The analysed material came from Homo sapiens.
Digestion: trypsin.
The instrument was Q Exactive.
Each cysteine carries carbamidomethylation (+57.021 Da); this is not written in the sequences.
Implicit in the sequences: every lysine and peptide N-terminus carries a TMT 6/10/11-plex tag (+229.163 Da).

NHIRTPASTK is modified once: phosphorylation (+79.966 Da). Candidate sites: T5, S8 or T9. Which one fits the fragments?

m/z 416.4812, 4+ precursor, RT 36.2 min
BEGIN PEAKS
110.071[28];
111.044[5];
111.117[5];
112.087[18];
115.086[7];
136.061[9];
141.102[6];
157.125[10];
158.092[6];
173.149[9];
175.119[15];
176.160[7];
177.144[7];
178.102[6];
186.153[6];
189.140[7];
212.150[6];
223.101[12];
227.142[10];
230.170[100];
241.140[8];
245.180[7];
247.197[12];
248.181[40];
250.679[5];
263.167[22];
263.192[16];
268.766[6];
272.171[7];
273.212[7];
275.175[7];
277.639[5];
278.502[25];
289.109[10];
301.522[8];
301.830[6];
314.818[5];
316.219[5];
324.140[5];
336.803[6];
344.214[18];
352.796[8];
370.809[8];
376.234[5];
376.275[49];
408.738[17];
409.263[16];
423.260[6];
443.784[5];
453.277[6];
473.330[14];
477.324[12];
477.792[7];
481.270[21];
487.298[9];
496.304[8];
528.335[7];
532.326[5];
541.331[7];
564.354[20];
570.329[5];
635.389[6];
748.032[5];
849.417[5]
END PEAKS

Placement on T5 fits y3 at 564.354 and y4 at 635.389; placement on S8 does not. Ion(s) y2 at 477.324, y3 at 564.354 and y4 at 635.389: match for T5, no match for T9. Assigned site T5: NHIRT(+79.97)PASTK.

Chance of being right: 98%
What each peak is: 110.071 (imm. H) | 112.087 (imm. R-NH3) | 230.170 (intact tag) | 241.140 (b2++) | 316.219 (a1) | 344.214 (b1) | 376.275 (y1) | 453.277 (a2) | 477.324 (y2) | 481.270 (b2) | 564.354 (y3) | 635.389 (y4)